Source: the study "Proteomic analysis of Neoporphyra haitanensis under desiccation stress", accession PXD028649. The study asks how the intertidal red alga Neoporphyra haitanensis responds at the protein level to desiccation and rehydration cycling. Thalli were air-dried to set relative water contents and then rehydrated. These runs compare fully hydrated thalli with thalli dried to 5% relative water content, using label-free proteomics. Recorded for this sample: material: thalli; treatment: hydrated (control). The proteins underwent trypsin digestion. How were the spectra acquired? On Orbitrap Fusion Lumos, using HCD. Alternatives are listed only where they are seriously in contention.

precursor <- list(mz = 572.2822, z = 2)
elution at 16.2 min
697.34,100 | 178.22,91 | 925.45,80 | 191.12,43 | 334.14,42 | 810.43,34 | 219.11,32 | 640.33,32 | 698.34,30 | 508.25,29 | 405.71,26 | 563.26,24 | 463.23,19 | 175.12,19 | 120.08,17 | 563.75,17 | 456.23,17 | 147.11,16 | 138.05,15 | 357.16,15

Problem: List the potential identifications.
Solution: AFDLGGHEAAR, 0.99

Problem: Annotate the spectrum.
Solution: 120.08 [Imm-F] | 175.12 [y1+] | 191.12 [a2+] | 219.11 [b2+] | 334.14 [b3+] | 405.71 [y8++] | 463.23 [y9++] | 697.34 [y7+] | 698.34 [b7+] | 810.43 [y8+] | 925.45 [y9+]

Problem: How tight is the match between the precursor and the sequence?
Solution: The calculated m/z comes out at 572.2807, for an error of +2.6 ppm.